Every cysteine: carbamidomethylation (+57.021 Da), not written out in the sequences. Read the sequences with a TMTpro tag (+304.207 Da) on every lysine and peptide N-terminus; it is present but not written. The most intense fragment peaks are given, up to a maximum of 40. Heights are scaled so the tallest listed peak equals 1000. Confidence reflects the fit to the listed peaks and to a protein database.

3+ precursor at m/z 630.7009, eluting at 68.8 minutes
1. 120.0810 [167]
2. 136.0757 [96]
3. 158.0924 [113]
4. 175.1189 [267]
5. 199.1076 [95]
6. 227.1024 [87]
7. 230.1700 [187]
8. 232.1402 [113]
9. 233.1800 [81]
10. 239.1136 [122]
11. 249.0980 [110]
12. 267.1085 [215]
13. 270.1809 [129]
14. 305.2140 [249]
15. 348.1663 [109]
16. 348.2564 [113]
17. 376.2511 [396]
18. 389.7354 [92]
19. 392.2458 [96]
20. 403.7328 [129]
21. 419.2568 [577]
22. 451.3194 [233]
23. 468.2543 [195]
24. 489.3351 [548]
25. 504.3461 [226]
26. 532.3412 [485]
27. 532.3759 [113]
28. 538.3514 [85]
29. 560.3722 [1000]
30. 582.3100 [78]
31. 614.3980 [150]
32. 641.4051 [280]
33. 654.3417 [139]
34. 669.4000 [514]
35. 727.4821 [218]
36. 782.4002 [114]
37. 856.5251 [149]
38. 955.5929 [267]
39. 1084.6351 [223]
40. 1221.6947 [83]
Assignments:
158.0924 y1-NH3
175.1189 y1
232.1402 y2
239.1136 int. HE-CO
249.0980 int. HE-H2O
267.1085 int. HE
270.1809 int. LGV
305.2140 tag ion
403.7328 b4^2+
419.2568 b1
468.2543 b5^2+
504.3461 a2
532.3412 b2
582.3100 b7^2+
614.3980 y6
641.4051 a3
669.4000 b3
727.4821 y7
856.5251 y8
955.5929 y9
1084.6351 y10
1221.6947 y11
Candidates: {"NLHHEVELGVLLGR": 0.99}
Mods: only the fixed ones
Monoisotopic mass: 1889.0808 Da
Precursor error: +0.1 ppm
Cleavages seen: 10 of 13
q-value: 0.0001
Source protein: Oxaloacetate tautomerase FAHD1, mitochondrial (Fahd1, Q6AYQ8)
Protein positions: 64-77
Species: Rattus norvegicus
Measured neutral mass: 1889.081 Da
Order not fixed by the main ion series: G9-L12

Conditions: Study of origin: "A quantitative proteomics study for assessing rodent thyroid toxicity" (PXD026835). The sample derives from Rattus norvegicus. Conditions of this sample: strain: Wistar (RjHan:WI), male; material: liver; fraction: 2. The enzyme used for digestion was trypsin. Fragmentation: HCD; instrument: Q Exactive HF.